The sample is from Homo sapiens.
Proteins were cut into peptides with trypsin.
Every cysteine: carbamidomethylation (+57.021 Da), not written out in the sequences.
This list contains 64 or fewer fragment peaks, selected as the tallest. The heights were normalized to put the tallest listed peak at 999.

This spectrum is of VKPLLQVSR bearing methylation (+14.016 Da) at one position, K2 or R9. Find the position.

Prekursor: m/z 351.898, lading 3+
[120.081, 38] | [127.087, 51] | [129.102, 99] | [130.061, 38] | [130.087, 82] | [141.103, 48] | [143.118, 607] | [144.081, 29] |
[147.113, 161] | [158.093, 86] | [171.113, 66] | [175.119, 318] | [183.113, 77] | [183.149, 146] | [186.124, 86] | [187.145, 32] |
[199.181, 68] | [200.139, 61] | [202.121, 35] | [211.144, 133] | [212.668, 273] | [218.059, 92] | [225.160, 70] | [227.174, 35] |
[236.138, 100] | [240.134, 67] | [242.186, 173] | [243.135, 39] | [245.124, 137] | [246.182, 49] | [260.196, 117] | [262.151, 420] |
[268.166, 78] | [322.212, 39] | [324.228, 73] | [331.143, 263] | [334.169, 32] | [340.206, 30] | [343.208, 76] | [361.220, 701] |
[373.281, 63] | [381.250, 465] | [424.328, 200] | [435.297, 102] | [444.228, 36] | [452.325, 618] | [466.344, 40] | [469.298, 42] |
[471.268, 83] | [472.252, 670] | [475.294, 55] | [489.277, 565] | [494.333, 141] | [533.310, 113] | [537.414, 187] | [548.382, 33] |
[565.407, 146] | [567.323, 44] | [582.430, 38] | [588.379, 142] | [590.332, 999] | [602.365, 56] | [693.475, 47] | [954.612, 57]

Evidence: y3+ at 361.220, b4+ at 452.325 and y4+ at 489.277. Fits K2. Does not fit R9. So it is K2: VK[Methyl]PLLQVSR.

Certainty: 90%
Peak labels:
m/z 158.09: y1-NH3+
m/z 175.12: y1+
m/z 183.15: PL-CO internal
m/z 199.18: LL-CO internal
m/z 211.14: PL internal
m/z 225.16: b2-NH3+
m/z 227.17: LL internal
m/z 236.14: y4-H2O++
m/z 242.19: b2+
m/z 245.12: y2-NH3+
m/z 262.15: y2+
m/z 322.21: b3-NH3+
m/z 324.23: PLL internal
m/z 343.21: y3-H2O+
m/z 361.22: y3+
m/z 424.33: a4+
m/z 435.30: b4-NH3+
m/z 452.33: b4+
m/z 469.30: y8-NH3++
m/z 471.27: y4-H2O+
m/z 472.25: y4-NH3+
m/z 489.28: y4+
m/z 537.41: a5+
m/z 548.38: b5-NH3+
m/z 565.41: b5+
m/z 602.37: y5+
m/z 954.61: y8+